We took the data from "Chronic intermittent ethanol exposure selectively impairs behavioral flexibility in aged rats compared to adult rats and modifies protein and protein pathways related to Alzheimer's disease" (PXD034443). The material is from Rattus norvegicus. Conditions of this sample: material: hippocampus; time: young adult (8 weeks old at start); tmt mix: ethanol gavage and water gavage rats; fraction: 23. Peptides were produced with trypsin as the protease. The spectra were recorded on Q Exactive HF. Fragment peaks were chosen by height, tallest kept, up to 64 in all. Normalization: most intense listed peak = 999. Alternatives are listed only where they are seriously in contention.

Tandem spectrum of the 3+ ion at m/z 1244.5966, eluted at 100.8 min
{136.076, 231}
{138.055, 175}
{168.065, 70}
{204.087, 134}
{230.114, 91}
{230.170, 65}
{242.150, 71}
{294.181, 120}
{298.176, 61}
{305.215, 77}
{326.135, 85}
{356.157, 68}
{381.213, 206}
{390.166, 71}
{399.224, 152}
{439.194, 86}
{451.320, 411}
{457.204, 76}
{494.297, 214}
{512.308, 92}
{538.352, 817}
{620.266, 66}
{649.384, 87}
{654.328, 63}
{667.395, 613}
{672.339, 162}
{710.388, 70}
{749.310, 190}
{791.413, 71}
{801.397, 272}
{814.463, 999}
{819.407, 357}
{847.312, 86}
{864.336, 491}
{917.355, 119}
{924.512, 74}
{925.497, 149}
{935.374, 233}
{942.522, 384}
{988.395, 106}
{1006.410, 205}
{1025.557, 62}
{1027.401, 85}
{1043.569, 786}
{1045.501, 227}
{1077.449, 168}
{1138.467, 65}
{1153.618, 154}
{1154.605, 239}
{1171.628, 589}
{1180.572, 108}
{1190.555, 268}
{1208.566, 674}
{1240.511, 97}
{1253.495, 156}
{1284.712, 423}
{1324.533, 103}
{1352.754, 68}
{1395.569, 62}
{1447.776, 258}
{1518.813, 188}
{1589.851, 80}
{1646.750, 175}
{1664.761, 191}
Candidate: SPLTIC(cam)FPEYPGSNTYEDAAAYIQTQFESK(tmtpro)
ID confidence: 0.99
Competing matches: none found
Calculated monoisotopic mass: 3730.7673 Da
Error: +0.2 ppm
Bond coverage: 19 of 29
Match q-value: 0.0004
Source protein: Guanine nucleotide-binding protein G(o) subunit alpha (Gnao1, P59215)
Protein positions: 282-311
Protein's organism: Rattus norvegicus
Measured neutral mass: 3730.768 Da
Residues whose order the peaks leave open: S1-L3, P8-E9, P11-T15, Y16-A19
Explained peaks: 136.08 imm. Y | 230.11 int QT | 242.15 int IQ | 298.18 b3 | 305.22 whole tag | 356.16 int PGSN | 381.21 b4-H2O | 390.17 int PEY | 399.22 b4 | 451.32 y1 | 457.20 int PGSNT | 494.30 b5-H2O | 512.31 b5 | 538.35 y2 | 620.27 int PGSNTY | 649.38 y3-H2O | 654.33 b6-H2O | 667.40 y3 | 672.34 b6 | 791.41 a7 | 801.40 b7-H2O | 814.46 y4 | 819.41 b7 | 924.51 y5-H2O | 925.50 y5-NH3 | 942.52 y5 | 1025.56 y6-H2O | 1043.57 y6 | 1045.50 b9 | 1153.62 y7-H2O | 1154.61 y7-NH3 | 1171.63 y7 | 1180.57 a10 | 1190.56 b10-H2O | 1208.57 b10 | 1284.71 y8 | 1447.78 y9 | 1518.81 y10 | 1589.85 y11 | 1646.75 b15-H2O | 1664.76 b15